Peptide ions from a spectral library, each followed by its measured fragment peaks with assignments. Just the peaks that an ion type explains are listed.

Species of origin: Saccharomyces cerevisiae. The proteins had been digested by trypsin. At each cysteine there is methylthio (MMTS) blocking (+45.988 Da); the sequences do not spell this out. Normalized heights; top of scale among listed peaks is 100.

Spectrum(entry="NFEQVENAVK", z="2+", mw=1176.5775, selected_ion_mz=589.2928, MZ=np.array([101.071,102.055,120.081,129.103,130.087,147.114,234.124,262.120,317.223,363.167,391.163,431.259,560.307,659.377,770.402,787.432,916.477]), rel_int=np.array([46,28,87,49,30,41,100,35,14,74,14,13,28,30,20,30,52]), ann=["Q immonium","E immonium","F immonium","y1-H2O","y1-NH3","y1","a2","b2","y3","a3","b3","y4","y5","y6","y7-NH3","y7","y8"])
Certainty: high